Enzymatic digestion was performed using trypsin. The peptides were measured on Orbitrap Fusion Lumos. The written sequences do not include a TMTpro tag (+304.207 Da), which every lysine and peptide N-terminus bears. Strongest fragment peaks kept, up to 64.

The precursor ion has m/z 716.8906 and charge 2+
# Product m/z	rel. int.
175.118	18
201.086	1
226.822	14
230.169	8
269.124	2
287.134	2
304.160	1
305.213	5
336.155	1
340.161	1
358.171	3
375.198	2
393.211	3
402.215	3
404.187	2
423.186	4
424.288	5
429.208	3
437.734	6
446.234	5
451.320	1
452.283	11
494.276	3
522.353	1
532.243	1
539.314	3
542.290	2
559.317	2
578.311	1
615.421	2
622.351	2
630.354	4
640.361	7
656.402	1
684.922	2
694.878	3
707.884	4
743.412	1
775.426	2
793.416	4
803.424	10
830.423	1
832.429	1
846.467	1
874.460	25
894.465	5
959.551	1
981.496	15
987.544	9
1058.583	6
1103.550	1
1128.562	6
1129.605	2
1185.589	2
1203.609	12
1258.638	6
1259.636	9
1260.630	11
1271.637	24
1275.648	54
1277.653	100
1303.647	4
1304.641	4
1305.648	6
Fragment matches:
m/z 175.12: y1 +R
m/z 304.16: y2 +E
m/z 375.20: y3 +A
m/z 446.23: y4 +A
m/z 559.32: y5 +I
m/z 630.35: y6 +A
m/z 793.42: y7 +Y
m/z 894.47: y8 +T
m/z 981.50: y9 +S
m/z 452.28: b1 +F
m/z 539.31: b2 +S
m/z 640.36: b3 +T
m/z 803.42: b4 +Y
m/z 874.46: b5 +A
m/z 987.54: b6 +I
m/z 1058.58: b7 +A
m/z 287.13: y2-NH3
m/z 358.17: y3-NH3
m/z 429.21: y4-NH3
m/z 542.29: y5-NH3
m/z 622.35: b3-H2O
m/z 424.29: a1
m/z 775.43: a4
m/z 846.47: a5
m/z 959.55: a6
m/z 707.88: parent-H2O^2
m/z 336.16: int TYA
m/z 423.19: int STYA
m/z 305.21: cleaved tag
Likeliest peptide: FSTYAIAAER
Estimated probability: 0.99
Calculated mass: 1431.7683 Da
Bond coverage: 9 of 9
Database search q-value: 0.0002
Observed mass: 1431.767 Da
Order taken from the database: none